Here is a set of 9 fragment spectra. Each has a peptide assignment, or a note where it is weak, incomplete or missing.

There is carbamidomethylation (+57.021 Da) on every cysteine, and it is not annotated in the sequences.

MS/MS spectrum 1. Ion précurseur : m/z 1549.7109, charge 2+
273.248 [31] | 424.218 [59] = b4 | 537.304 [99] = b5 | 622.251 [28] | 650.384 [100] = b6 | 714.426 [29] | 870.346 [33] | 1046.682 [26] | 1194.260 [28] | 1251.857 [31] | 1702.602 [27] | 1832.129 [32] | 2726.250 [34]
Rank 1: [Gln->pyro-Glu]-QIQAILYSTEEGFEIPAEDQVDDQETF (weak, 60%)

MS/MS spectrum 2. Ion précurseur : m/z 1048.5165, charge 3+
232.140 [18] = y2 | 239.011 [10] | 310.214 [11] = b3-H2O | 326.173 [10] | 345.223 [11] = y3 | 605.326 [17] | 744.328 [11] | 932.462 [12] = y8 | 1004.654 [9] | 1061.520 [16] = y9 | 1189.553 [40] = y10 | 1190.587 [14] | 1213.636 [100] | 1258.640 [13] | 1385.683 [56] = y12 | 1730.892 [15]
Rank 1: LLTDEELPDIYLGDGNPVQEEEETVLGR (weak, 60%)

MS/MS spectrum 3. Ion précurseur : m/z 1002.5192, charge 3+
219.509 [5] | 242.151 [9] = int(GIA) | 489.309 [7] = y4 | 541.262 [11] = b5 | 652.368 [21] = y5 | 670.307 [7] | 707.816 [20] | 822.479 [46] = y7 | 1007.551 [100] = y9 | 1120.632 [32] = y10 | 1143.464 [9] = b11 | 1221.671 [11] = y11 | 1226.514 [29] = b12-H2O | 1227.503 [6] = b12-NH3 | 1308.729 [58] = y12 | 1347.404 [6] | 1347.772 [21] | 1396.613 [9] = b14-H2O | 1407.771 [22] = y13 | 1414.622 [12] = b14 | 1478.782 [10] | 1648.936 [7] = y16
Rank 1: TPDNISDEEAATLGIAVSTIGQGLYQTLK (strong, 90%)
Modified residues: none | Theoretical neutral mass: 3004.5241 Da | Bond coverage: 12 of 28 | Protein match: Enoyl reductase (ER) domain-containing protein (BJF96_g8465, A0A2J8CT75) | Species: Verticillium dahliae

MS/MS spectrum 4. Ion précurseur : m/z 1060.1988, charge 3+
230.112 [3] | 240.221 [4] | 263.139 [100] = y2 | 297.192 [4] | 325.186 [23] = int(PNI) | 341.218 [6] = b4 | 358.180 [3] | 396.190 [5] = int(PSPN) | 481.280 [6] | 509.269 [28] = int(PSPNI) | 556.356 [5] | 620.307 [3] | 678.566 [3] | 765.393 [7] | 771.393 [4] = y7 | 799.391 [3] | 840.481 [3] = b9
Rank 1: IGVAISVEAAGEDLQEQQEALGAQPSPNIPF (weak, 60%)

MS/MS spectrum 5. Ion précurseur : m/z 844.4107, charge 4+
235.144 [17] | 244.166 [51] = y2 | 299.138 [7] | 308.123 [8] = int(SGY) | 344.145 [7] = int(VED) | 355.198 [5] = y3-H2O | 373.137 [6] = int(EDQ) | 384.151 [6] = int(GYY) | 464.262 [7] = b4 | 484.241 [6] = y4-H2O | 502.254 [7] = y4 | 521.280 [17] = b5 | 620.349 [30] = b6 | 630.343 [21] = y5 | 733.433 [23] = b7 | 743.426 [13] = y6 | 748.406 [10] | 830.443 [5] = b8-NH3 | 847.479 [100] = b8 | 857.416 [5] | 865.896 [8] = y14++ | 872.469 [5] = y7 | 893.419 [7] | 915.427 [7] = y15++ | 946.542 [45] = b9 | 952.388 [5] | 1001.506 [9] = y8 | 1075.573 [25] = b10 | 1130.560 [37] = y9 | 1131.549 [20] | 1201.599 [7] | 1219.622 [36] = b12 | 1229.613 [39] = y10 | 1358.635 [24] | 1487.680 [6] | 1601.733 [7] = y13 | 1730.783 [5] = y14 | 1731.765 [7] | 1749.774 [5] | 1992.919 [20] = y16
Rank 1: VNIHGVLNVESGYYVEDQEVEEEIKEEPK (very strong, 99%)
Modified residues: none | Theoretical neutral mass: 3373.6202 Da | Bond coverage: 20 of 28 | Protein match: Heat shock protein Hsp88 (BJF96_g2480, A0A2J8CB36) | Species: Verticillium dahliae

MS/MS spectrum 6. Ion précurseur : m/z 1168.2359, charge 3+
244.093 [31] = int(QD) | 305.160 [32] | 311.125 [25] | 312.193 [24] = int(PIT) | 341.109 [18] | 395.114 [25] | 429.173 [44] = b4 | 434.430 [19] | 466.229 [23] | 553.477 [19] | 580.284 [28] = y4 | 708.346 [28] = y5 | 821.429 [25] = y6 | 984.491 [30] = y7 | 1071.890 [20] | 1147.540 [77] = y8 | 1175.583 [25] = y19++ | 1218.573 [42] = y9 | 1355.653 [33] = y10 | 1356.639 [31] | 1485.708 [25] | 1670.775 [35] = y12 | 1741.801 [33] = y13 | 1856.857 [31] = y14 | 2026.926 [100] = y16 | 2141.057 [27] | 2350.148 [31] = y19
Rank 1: ANQDPITGNLEPLLGIDAWEHAYYLQYQNR (strong, 90%)
Modified residues: none | Theoretical neutral mass: 3501.6953 Da | Bond coverage: 13 of 29

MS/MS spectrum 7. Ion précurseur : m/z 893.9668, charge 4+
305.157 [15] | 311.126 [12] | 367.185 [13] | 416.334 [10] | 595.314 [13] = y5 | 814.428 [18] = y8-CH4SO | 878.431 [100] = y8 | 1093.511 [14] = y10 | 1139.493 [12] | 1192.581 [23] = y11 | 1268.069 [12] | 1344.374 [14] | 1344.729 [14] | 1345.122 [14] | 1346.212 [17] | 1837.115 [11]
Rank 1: ETLSSGQQTQVNLASGLIAGLAAAVVSQPADTM[Oxidation]LSK (weak, 60%)

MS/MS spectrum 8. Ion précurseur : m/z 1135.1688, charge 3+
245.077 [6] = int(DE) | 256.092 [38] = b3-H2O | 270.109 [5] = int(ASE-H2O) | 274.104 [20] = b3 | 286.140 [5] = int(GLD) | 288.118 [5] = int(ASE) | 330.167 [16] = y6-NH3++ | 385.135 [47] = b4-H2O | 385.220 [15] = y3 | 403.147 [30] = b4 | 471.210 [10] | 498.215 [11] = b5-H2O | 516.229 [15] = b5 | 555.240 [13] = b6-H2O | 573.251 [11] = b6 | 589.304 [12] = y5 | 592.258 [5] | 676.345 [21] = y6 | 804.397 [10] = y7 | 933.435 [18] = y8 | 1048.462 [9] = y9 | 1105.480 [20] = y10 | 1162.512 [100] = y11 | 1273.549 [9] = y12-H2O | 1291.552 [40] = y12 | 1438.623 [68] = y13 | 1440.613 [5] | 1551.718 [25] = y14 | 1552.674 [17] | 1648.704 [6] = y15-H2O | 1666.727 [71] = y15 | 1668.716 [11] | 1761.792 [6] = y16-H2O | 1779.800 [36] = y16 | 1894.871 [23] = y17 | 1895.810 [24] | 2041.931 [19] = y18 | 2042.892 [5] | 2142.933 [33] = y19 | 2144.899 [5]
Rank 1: DASELGLDETTETFDIDLFEGGDEQSGFHTK (very strong, 99%)
Modified residues: none | Theoretical neutral mass: 3402.4899 Da | Bond coverage: 20 of 30 | Protein match: Uncharacterized protein (BJF96_g8607, A0A2J8CKR7) | Species: Verticillium dahliae

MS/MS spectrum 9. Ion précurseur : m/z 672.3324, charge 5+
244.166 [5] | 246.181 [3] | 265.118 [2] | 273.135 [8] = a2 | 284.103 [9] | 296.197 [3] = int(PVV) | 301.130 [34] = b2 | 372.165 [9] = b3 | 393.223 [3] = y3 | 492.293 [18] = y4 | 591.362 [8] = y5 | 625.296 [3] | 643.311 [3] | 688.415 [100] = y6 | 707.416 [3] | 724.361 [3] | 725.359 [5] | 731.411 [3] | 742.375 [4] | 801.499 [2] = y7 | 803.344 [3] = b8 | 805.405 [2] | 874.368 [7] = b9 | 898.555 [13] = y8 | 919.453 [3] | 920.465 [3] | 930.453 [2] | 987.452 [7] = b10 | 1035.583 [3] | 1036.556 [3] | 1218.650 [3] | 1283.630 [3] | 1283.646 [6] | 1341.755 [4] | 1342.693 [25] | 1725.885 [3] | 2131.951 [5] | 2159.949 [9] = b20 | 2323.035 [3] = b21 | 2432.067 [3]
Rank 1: YHAASTDGAIKTEEEYAAHNYHPLPVVFAR (strong, 90%)
Modified residues: none | Theoretical neutral mass: 3356.6214 Da | Bond coverage: 13 of 29 | Protein match: Ornithine aminotransferase (BJF96_g1823, A0A2J8F4Y4) | Species: Verticillium dahliae

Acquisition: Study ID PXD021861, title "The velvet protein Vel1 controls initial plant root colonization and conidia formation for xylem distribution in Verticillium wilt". This one is from Verticillium dahliae JR2. Sample details: strain: JR2; material: mycelium; medium: potato dextrose medium; time: 72 h growth; extract: GFP-Trap affinity pull-down. Protease for the digest: trypsin. The mass spectrometer used for acquisition was Q Exactive HF. The software merged each recognised isotope cluster into one peak at charge 1.